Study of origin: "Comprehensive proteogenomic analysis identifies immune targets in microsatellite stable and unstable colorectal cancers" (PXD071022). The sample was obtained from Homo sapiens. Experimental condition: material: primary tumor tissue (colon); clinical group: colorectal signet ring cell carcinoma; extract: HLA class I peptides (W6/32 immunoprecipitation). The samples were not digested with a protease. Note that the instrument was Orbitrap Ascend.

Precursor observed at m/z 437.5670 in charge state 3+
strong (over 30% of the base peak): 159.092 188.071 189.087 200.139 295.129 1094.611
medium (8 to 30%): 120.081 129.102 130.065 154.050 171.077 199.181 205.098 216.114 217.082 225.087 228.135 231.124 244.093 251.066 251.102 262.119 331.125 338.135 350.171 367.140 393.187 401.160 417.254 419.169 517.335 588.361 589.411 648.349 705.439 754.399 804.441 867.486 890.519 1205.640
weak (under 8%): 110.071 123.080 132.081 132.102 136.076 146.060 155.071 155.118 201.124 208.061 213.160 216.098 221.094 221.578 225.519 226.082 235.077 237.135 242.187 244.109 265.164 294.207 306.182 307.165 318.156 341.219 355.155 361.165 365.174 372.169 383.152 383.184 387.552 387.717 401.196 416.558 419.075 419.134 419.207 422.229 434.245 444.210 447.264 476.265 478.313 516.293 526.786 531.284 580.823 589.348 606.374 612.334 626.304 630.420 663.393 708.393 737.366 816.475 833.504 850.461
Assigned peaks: 110.071 -> imm. H | 159.092 -> imm. W | 189.087 -> a2 | 205.098 -> y1 | 217.082 -> b2 | 244.109 -> y2-H2O | 262.119 -> y2 | 331.125 -> b3 | 341.219 -> int NLI | 372.169 -> y3-H2O | 434.245 -> y7^2+ | 444.210 -> b4 | 478.313 -> int IKHV | 612.334 -> y10^2+ | 626.304 -> y5 | 737.366 -> y6-NH3 | 754.399 -> y6 | 804.441 -> b7-H2O | 850.461 -> y7-NH3 | 867.486 -> y7 | 1094.611 -> y9 | 1205.640 -> y10-H2O
Shortlist:
1. SENLIKHVQGW (0.99)
PTMs: none
Elemental formula: C59H91N17O17
Share of listed intensity explained: 30%
Cleavages seen: 8 of 10
From protein: WW domain-containing adapter protein with coiled-coil (WAC, Q9BTA9)
Location: 564-574
Neutral mass: 1309.679 Da